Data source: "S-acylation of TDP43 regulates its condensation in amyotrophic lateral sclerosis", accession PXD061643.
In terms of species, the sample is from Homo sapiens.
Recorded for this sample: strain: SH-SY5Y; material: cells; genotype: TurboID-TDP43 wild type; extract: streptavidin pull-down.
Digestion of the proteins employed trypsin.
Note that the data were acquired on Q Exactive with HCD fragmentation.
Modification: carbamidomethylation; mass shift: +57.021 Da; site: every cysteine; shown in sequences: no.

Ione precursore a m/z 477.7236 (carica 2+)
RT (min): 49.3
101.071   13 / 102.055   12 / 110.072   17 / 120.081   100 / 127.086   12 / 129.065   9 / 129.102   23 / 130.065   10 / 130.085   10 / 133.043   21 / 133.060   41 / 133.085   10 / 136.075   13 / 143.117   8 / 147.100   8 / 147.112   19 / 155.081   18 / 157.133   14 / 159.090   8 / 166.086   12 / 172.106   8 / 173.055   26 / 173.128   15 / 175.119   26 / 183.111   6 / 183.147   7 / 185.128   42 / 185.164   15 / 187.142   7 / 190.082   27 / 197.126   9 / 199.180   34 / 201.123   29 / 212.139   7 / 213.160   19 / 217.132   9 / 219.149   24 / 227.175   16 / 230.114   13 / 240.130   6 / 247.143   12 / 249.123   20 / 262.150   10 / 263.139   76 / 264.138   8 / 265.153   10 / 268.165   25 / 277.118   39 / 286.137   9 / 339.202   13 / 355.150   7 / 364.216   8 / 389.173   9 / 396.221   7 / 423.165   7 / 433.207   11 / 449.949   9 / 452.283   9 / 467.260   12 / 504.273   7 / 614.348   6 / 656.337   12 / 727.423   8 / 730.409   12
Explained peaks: y1 +F 166.09, y2 +P 263.14, y3 +C 423.17, b2 +FV 247.14, b4 +EG 433.21, a2 219.15, internal VEG 286.14, imm E 102.06, imm F 120.08, imm C(cam) 133.04
Candidate peptides:
1. FVEGVCPF: 70%
Observed mass: 953.433 Da